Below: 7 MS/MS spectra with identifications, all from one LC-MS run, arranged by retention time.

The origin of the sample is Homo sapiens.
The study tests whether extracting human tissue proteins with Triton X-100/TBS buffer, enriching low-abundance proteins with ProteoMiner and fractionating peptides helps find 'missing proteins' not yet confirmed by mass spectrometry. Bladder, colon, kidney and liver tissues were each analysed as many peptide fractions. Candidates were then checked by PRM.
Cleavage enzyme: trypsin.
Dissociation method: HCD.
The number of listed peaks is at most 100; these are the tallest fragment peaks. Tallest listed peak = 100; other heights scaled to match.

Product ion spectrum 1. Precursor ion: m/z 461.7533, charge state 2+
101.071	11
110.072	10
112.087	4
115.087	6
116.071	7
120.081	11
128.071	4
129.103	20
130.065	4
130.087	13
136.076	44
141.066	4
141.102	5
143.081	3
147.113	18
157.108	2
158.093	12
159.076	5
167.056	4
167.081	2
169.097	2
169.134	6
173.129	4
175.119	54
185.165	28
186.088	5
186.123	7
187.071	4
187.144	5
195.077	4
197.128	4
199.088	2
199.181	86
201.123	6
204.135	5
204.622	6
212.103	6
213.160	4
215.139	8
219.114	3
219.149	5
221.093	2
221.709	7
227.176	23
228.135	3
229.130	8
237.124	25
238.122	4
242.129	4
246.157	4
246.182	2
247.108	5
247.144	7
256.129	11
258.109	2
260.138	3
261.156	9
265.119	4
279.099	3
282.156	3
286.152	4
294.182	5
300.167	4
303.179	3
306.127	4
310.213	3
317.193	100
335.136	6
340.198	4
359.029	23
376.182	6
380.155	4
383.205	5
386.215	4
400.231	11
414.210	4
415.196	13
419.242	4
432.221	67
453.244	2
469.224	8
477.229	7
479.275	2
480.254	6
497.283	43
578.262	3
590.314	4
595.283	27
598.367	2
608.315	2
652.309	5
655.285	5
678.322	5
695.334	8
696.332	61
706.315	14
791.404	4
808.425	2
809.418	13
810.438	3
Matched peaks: 175.119 [y1] | 246.157 [y2] | 317.193 [y3] | 432.221 [y4] | 595.283 [y5] | 696.332 [y6] | 809.418 [y7] | 227.176 [b2] | 157.108 [y1-H2O] | 158.093 [y1-NH3] | 229.130 [y2-NH3] | 300.167 [y3-NH3] | 414.210 [y4-H2O] | 415.196 [y4-NH3] | 578.262 [y5-NH3] | 678.322 [y6-H2O] | 791.404 [y7-H2O] | 310.213 [b3-H2O] | 199.181 [a2] | 453.244 [precursor-NH3++] | 115.087 [int. AA-CO] | 143.081 [int. AA] | 159.076 [int. N[Deamidated]A-CO] | 187.071 [int. N[Deamidated]A] | 187.144 [int. LT-CO] | 197.128 [int. LT-H2O] | 215.139 [int. LT] | 237.124 [int. TY-CO] | 247.108 [int. TY-H2O] | 258.109 [int. N[Deamidated]AA] | 265.119 [int. TY] | 279.099 [int. YN[Deamidated]] | 112.087 [R-NH3 immonium] | 136.076 [Y immonium]
Match: LLTYN[Deamidated]AAR, confident, 99%
Species: Homo sapiens

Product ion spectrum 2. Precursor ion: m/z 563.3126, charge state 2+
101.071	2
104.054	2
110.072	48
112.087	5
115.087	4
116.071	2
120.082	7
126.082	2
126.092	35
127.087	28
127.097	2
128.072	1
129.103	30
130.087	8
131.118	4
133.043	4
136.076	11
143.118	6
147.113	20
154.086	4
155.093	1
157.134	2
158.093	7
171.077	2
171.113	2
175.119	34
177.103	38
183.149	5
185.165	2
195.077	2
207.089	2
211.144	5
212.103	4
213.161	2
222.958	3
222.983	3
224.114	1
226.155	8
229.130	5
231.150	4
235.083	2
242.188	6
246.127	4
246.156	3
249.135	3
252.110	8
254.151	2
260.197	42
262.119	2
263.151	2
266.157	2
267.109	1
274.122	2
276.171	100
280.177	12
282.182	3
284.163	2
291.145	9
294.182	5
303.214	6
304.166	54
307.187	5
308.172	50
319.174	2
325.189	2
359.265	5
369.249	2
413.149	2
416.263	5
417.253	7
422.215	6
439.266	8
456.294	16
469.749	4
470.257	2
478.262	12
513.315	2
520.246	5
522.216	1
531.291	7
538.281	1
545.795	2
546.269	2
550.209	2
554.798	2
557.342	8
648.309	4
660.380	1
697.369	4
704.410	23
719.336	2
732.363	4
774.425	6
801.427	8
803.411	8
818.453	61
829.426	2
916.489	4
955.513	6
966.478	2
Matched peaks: 175.119 [y1] | 246.156 [y2] | 456.294 [y4] | 557.342 [y5] | 704.410 [y6] | 818.453 [y7] | 955.513 [y8] | 478.262 [y8++] | 171.113 [b1] | 308.172 [b2] | 422.215 [b3] | 158.093 [y1-NH3] | 229.130 [y2-NH3] | 439.266 [y4-NH3] | 801.427 [y7-NH3] | 469.749 [y8-NH3++] | 291.145 [b2-NH3] | 143.118 [a1] | 280.177 [a2] | 554.798 [precursor-NH3++] | 282.182 [int. PLA] | 110.072 [H immonium] | 112.087 [R-NH3 immonium] | 120.082 [F immonium]
Match: [Acetyl]-KHNFTPLAR, probable, 95%; K[Acetyl]HNFTPLAR, unlikely, 5%
Species: Homo sapiens

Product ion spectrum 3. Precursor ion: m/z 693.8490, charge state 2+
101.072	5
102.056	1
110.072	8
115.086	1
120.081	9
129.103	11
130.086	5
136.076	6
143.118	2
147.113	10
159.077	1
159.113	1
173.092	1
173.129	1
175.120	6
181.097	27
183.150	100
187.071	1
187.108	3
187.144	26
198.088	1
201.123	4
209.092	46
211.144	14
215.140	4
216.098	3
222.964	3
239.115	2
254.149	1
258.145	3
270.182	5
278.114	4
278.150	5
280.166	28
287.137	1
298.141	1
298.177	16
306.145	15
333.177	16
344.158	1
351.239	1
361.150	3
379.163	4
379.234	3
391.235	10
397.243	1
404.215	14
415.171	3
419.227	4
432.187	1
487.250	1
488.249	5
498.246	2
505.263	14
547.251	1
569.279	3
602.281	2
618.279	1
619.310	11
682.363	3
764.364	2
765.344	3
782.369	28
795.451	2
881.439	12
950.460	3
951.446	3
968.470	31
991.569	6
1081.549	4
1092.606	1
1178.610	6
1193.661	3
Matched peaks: 147.113 [y1] | 333.177 [y3] | 404.215 [y4] | 505.263 [y5] | 619.310 [y6] | 782.369 [y7] | 881.439 [y8] | 968.470 [y9] | 1081.549 [y10] | 1178.610 [y11] | 209.092 [b2] | 306.145 [b3] | 419.227 [b4] | 129.103 [y1-H2O] | 130.086 [y1-NH3] | 258.145 [y2-H2O] | 487.250 [y5-H2O] | 602.281 [y6-NH3] | 764.364 [y7-H2O] | 765.344 [y7-NH3] | 950.460 [y9-H2O] | 951.446 [y9-NH3] | 488.249 [b5-H2O] | 181.097 [a2] | 278.150 [a3] | 391.235 [a4] | 159.077 [int. GE-CO] | 159.113 [int. SV-CO] | 173.092 [int. TA] | 173.129 [int. IS-CO] | 183.150 [int. PI-CO] | 187.071 [int. GE] | 187.108 [int. SV] | 198.088 [int. NT-H2O] | 201.123 [int. IS] | 211.144 [int. PI] | 216.098 [int. NT] | 278.114 [int. YN] | 280.166 [int. PIS-H2O] | 287.137 [int. NTA] | 298.177 [int. PIS] | 344.158 [int. NTAG] | 361.150 [int. YNT-H2O] | 379.163 [int. YNT] | 397.243 [int. PISV] | 101.072 [Q immonium] | 102.056 [E immonium] | 136.076 [Y immonium]
Match: [Gln->pyro-Glu]-QPPISVYNTAGEK, confident, 99%
Species: Homo sapiens

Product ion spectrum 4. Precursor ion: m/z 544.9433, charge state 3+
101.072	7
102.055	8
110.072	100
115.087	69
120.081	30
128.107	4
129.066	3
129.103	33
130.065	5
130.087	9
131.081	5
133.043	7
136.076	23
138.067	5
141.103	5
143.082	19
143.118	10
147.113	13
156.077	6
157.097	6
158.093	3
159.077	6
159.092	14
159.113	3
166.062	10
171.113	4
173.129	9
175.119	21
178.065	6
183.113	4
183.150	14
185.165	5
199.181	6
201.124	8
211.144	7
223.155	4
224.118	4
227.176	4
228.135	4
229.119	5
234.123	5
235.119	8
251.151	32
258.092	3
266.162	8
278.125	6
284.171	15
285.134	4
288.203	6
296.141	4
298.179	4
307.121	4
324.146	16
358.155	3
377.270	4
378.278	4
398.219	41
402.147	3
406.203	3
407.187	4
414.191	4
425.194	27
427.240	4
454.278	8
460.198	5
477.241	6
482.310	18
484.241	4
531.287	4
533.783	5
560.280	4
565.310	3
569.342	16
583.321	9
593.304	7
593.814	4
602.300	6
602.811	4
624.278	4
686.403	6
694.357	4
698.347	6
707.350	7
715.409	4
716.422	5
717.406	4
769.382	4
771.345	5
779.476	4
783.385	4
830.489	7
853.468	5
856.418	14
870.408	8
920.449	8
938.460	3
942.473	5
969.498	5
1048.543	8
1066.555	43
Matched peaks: 147.113 [y1] | 284.171 [y2] | 454.278 [y4] | 583.321 [y5] | 698.347 [y6] | 769.382 [y7] | 856.418 [y8] | 969.498 [y9] | 1066.555 [y10] | 533.783 [y10++] | 143.082 [b1] | 129.103 [y1-H2O] | 130.087 [y1-NH3] | 266.162 [y2-H2O] | 565.310 [y5-H2O] | 1048.543 [y10-H2O] | 593.304 [y11-H2O++] | 115.087 [a1] | 298.179 [int. PLS] | 425.194 [int. TWH] | 484.241 [int. PLSAD] | 102.055 [E immonium] | 110.072 [H immonium] | 159.092 [W immonium]
Match: [Carbamyl]-VTWHPLSADEGLHK, confident, 99%
Species: Homo sapiens

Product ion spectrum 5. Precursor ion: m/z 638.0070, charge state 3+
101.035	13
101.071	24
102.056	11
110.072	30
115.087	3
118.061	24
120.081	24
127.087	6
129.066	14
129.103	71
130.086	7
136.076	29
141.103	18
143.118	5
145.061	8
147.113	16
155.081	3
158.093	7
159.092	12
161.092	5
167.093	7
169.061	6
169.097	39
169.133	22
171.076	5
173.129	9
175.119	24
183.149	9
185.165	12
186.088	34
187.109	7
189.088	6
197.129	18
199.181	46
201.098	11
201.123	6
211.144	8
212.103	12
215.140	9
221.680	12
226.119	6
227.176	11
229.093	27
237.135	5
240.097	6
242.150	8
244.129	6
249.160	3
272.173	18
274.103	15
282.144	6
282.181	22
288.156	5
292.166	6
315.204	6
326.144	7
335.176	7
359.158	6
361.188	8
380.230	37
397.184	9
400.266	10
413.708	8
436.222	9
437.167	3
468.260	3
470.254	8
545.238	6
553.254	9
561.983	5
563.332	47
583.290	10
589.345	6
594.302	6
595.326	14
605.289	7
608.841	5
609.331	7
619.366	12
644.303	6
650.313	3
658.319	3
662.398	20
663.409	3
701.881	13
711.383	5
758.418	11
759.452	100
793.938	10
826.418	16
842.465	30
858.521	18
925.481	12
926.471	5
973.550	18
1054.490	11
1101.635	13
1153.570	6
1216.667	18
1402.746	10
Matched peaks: 175.119 [y1] | 272.173 [y2] | 400.266 [y3] | 563.332 [y4] | 662.398 [y5] | 759.452 [y6] | 380.230 [y6++] | 858.521 [y7] | 973.550 [y8] | 1101.635 [y9] | 1216.667 [y10] | 608.841 [y10++] | 1402.746 [y11] | 701.881 [y11++] | 758.418 [y12++] | 793.938 [y13++] | 842.465 [y14++] | 561.983 [y14+++] | 101.035 [b1] | 229.093 [b2] | 326.144 [b3] | 397.184 [b4] | 1054.490 [b9] | 1153.570 [b10] | 158.093 [y1-NH3] | 201.098 [a2] | 282.181 [int. PAL] | 359.158 [int. DKD] | 468.260 [int. PALW] | 545.238 [int. WDKD] | 583.290 [int. PALWD] | 711.383 [int. PALWDK] | 101.071 [Q immonium] | 136.076 [Y immonium] | 159.092 [W immonium]
Match: [Carbamyl]-GQPALWDKDVPVYKPR, confident, 99%
Species: Homo sapiens

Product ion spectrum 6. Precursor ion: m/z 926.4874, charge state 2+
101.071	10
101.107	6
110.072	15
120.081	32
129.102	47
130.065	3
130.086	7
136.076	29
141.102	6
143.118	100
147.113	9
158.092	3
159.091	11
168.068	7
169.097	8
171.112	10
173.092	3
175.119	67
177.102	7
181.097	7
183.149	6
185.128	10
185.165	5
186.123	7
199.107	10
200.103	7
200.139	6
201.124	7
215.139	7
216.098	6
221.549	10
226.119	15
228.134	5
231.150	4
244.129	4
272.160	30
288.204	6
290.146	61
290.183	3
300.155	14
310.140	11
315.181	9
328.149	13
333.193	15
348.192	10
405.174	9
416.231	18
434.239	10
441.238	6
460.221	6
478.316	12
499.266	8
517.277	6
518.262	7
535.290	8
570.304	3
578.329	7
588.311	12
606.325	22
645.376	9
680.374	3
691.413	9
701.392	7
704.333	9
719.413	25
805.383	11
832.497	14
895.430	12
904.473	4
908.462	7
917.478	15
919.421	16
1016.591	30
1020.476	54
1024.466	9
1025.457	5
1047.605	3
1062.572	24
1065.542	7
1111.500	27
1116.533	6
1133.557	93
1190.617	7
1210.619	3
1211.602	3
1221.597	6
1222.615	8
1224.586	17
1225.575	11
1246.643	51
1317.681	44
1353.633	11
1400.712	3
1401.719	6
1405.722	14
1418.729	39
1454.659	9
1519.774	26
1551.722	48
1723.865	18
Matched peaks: 175.119 [y1] | 290.146 [y2] | 405.174 [y3] | 518.262 [y4] | 704.333 [y5] | 805.383 [y6] | 919.421 [y7] | 1020.476 [y8] | 1133.557 [y9] | 1246.643 [y10] | 1317.681 [y11] | 1418.729 [y12] | 1519.774 [y13] | 1723.865 [y15] | 186.123 [b2] | 333.193 [b3] | 434.239 [b4] | 535.290 [b5] | 606.325 [b6] | 719.413 [b7] | 832.497 [b8] | 158.092 [y1-NH3] | 1116.533 [y9-NH3] | 1400.712 [y12-H2O] | 169.097 [b2-NH3] | 315.181 [b3-H2O] | 416.231 [b4-H2O] | 517.277 [b5-H2O] | 588.311 [b6-H2O] | 701.392 [b7-H2O] | 101.107 [a1] | 578.329 [a6] | 691.413 [a7] | 917.478 [precursor-H2O++] | 173.092 [int. TA] | 185.128 [int. AI] | 215.139 [int. LT] | 216.098 [int. TN] | 120.081 [F immonium] | 159.091 [W immonium] | 1401.719 [y12-H2O isotope]
Match: KGFTTAILTNTWLDDR, confident, 99%
Species: Homo sapiens

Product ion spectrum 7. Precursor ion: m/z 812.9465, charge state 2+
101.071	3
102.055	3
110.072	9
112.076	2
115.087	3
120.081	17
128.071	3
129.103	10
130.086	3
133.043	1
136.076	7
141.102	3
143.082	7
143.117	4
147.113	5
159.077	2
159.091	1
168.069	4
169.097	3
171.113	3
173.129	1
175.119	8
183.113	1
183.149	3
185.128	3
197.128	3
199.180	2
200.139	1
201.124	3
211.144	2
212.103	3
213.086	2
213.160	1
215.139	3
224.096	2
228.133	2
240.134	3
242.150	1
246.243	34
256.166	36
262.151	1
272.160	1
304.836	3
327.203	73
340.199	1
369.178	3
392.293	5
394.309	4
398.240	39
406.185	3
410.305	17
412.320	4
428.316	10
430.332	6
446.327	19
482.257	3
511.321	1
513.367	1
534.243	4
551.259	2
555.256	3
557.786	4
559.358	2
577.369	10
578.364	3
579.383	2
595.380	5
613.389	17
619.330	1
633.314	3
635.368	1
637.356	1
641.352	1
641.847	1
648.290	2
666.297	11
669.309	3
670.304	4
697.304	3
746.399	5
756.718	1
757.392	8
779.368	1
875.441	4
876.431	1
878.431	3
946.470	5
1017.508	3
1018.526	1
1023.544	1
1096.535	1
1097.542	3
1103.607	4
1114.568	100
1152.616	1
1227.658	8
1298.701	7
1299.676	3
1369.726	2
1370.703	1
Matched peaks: 175.119 [y1] | 406.185 [y3] | 534.243 [y4] | 633.314 [y5] | 746.399 [y6] | 875.441 [y7] | 946.470 [y8] | 1017.508 [y9] | 1114.568 [y10] | 557.786 [y10++] | 1227.658 [y11] | 1369.726 [y13] | 143.082 [b1] | 256.166 [b2] | 327.203 [b3] | 398.240 [b4] | 511.321 [b5] | 1097.542 [y10-NH3] | 115.087 [a1] | 141.102 [int. PA-CO] | 169.097 [int. PA] | 183.149 [int. LP-CO] | 185.128 [int. LA] | 200.139 [int. VQ-CO] | 211.144 [int. LP] | 213.160 [int. LV] | 228.133 [int. VQ] | 240.134 [int. PAA] | 369.178 [int. PAAE] | 482.257 [int. PAAEL] | 101.071 [Q immonium] | 102.055 [E immonium] | 133.043 [C(cam) immonium]
Match: [Carbamyl]-VLAALPAAELVQAC[Carbamidomethyl]R, confident, 99%
Species: Homo sapiens